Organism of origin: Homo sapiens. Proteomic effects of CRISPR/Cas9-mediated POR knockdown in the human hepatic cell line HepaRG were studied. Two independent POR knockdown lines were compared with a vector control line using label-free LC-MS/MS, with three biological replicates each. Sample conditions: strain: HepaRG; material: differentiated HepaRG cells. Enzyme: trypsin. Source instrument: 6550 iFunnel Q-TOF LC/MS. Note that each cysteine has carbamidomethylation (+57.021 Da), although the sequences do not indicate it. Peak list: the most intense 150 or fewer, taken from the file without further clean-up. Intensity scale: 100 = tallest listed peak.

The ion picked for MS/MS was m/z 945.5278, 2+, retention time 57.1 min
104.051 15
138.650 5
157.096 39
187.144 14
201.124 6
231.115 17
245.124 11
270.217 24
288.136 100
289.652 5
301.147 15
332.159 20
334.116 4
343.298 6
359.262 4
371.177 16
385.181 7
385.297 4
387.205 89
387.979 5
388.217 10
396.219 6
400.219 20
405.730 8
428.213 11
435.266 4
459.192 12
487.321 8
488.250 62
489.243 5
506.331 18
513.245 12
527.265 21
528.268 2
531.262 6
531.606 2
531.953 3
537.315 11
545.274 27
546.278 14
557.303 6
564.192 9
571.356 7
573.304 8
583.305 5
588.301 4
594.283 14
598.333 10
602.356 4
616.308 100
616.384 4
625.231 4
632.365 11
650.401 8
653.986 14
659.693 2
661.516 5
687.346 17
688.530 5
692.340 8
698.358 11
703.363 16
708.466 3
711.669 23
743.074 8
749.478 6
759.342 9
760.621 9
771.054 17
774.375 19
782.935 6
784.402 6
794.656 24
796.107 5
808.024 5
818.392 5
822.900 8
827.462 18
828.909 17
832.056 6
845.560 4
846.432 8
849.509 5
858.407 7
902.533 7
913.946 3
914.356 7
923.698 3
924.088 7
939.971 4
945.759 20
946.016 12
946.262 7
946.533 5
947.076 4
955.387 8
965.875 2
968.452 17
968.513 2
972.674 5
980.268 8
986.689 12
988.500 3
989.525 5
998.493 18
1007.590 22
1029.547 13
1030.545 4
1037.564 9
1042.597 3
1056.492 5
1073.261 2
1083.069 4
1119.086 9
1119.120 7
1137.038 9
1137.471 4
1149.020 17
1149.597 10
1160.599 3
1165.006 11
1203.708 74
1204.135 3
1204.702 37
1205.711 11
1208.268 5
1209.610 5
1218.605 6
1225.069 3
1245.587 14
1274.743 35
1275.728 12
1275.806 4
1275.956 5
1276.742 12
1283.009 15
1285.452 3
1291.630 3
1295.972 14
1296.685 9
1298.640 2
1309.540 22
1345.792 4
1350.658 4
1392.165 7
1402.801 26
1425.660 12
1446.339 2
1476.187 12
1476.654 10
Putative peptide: [+43.0058]-LMVTGAAPVSATVLTFLR, probable, 90%
Molecular formula: C85H144N22O24S
Monoisotopic mass: 1889.0445 Da
Mass error: -1.8 ppm
Intensity explained: 42%
Backbone bonds with an ion: 11 of 17
Protein match: Long-chain-fatty-acid--CoA ligase 1 (ACSL1, P33121)
Organism: Homo sapiens
Stretches of unproven order: S10-A11, T12-T15, F16-R18
Matched peaks:
mz,ion
104.05,immonium M
157.10,b1
201.12,internal VT
231.12,internal MV
288.14,b2
387.21,b3
435.27,y3
488.25,b4
527.27,b5-H2O
528.27,b5-H2O M+1
545.27,b5
546.28,b5 M+1
602.36,y11 2+
616.31,b6
632.37,y5-NH3
687.35,b7
784.40,b8
849.51,y7
902.53,y8-H2O
1007.59,y9
1203.71,y11
1204.70,y11 M+1
1205.71,y11 M+2
1274.74,y12
1345.79,y13
1402.80,y14